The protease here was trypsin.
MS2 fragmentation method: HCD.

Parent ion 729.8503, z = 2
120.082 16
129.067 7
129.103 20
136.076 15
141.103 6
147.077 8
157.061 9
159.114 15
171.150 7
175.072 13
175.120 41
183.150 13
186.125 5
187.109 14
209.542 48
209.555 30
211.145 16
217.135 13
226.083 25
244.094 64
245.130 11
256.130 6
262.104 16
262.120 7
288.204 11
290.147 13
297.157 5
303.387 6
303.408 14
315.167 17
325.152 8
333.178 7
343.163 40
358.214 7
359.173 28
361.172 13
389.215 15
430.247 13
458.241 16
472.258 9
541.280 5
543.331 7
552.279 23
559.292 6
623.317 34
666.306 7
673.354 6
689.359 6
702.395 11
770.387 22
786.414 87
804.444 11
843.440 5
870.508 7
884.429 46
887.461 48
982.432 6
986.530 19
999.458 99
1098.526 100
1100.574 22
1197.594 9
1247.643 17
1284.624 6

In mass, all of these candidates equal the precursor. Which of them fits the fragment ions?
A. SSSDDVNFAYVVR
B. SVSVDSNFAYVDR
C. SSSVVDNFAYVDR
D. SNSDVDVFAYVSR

Best fit: C
Matching the b and y ions to the spectrum gives 5 for A, 8 for B, 14 for C and 1 for D.

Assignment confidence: 99%
Peak annotations: 175.120: y(1) +R; 290.147: y(2) +D; 389.215: y(3) +V; 552.279: y(4) +Y; 623.317: y(5) +A; 770.387: y(6) +F; 884.429: y(7) +N; 999.458: y(8) +D; 1098.526: y(9) +V; 1197.594: y(10) +V; 1284.624: y(11) +S; 175.072: b(2) +SS; 262.104: b(3) +S; 361.172: b(4) +V; 982.432: y(8)-17; 157.061: b(2)-18; 244.094: b(3)-18; 343.163: b(4)-18; 147.077: a(2); 333.178: a(4); 159.114: SV-28 internal; 187.109: SV internal; 262.120: NF internal; 120.082: imm(F); 136.076: imm(Y)